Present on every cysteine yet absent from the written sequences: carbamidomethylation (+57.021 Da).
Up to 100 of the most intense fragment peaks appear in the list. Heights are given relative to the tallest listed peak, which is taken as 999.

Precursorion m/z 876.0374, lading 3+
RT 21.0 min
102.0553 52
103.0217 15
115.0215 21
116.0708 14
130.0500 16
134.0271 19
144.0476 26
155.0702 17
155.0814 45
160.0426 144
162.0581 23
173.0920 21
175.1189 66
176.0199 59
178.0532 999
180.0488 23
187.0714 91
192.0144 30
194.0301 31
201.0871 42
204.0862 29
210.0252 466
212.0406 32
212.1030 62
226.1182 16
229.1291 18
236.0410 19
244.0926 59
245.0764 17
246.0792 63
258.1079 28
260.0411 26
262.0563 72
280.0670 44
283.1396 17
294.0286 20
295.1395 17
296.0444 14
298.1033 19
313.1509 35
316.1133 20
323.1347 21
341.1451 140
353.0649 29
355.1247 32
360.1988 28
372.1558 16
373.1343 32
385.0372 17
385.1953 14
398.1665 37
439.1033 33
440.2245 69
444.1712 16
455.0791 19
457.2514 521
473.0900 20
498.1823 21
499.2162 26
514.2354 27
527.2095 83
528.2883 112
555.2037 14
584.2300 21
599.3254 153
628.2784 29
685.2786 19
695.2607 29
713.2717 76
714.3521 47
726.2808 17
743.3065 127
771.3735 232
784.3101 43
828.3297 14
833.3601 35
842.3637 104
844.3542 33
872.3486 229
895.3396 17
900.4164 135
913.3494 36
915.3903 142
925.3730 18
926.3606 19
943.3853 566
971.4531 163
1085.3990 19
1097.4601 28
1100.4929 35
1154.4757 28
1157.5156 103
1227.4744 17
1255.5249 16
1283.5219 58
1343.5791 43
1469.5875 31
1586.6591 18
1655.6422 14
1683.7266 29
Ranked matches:
* RGGGGENDEAPGGEGEGEAEGDAAPGQR - very strong, 99%
Mods: none
Elemental formula: C101H156N36O47
Monoisotopic mass: 2625.0924 Da
Precursor mass error: -0.8 ppm
Intensity explained: 60%
Bonds covered: 21 of 27
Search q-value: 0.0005
Matched peaks: {"imm E": 102.0553, "internal-PG": 155.0814, "internal-EA-CO": 173.0920, "y1": 175.1189, "internal-GE": 187.0714, "internal-EA": 201.0871, "internal-PGG": 212.1030, "internal-APG": 226.1182, "y4++": 229.1291, "internal-EN": 244.0926, "internal-DE": 245.0764, "internal-GEA": 258.1079, "internal-PGQ": 283.1396, "internal-DEA-H2O": 298.1033, "internal-DEA": 316.1133, "internal-PGGE": 341.1451, "y3": 360.1988, "b8++": 372.1558, "internal-GEGE": 373.1343, "b5": 385.1953, "internal-PGGEG": 398.1665, "y4-NH3": 440.2245, "y4": 457.2514, "b6": 514.2354, "internal-PGGEGE": 527.2095, "y5": 528.2883, "y6": 599.3254, "b7": 628.2784, "y7": 714.3521, "b8-NH3": 726.2808, "b8": 743.3065, "y8": 771.3735, "b18++": 828.3297, "y18-H2O++": 833.3601, "y18++": 842.3637, "a9": 844.3542, "b9": 872.3486, "y9": 900.4164, "a10": 915.3903, "b10-H2O": 925.3730, "b10-NH3": 926.3606, "b10": 943.3853, "y10": 971.4531, "b12": 1097.4601, "y11": 1100.4929, "b13": 1154.4757, "y12": 1157.5156, "a14": 1255.5249, "b14": 1283.5219, "y14": 1343.5791, "b16": 1469.5875, "y17": 1586.6591, "b18": 1655.6422, "y18": 1683.7266}

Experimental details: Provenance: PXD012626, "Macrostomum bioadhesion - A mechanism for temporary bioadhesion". The material is from Macrostomum lignano. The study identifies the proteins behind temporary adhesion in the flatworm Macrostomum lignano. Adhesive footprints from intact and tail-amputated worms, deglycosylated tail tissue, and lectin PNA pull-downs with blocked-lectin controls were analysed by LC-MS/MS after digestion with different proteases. Experimental condition: strain: DV1; material: adhesive footprints. The digesting enzyme was trypsin. Tandem mass spectra were obtained on Q Exactive by means of HCD fragmentation.